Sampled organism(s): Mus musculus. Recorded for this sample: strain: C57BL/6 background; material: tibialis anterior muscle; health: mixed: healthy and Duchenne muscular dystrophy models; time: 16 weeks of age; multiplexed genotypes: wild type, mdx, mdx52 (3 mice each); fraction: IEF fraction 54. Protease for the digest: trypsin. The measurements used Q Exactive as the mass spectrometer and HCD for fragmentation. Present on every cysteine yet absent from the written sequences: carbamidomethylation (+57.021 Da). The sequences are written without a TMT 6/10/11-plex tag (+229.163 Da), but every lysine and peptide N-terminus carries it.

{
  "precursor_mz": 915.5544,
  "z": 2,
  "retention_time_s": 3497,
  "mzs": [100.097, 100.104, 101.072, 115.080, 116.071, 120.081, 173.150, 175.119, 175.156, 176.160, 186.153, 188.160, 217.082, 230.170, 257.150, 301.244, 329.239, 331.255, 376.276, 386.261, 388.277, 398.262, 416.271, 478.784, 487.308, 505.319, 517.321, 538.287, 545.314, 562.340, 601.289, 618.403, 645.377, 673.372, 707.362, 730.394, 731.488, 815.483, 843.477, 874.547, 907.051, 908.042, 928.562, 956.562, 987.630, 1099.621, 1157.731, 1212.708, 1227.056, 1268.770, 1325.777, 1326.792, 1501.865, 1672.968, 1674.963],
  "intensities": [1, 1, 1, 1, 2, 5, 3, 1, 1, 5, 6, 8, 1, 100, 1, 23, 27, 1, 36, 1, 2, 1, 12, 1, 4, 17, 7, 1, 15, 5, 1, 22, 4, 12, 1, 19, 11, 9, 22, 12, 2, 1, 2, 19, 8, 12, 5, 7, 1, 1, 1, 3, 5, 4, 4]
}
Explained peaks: 230.170: tag ion, 376.276: y1, 329.239: b1, 301.244: a1, 843.477: b6, 618.403: y3, 956.562: b7, 730.394: b5, 505.319: y2, 545.314: b3, 874.547: y5, 1099.621: b8, 673.372: b4, 416.271: b2, 731.488: y4, 815.483: a6, 987.630: y6, 517.321: a3, 1212.708: b9, 1157.731: y8, 1501.865: y11, 645.377: a4, 487.308: y2-18, 928.562: a7, 388.277: a2, 257.150: internal IE[+14.0157], 217.082: internal SE, 1268.770: y9-17, 398.262: b2-18, 101.072: imm. Q
Likeliest peptide: VSEQGLIE[+14.0157]ILEK, high
Modified residues: methylation on E8; Molecular formula: C77[13C]8H146N16[15N]2O25; Error: +1.5 ppm; Matched intensity: 87%; Bonds covered: 11 of 11; Protein match: Programmed cell death protein 5 (Pdcd5, P56812); Residues: 87-98; Organism: Mus musculus; Residues whose order the peaks leave open: none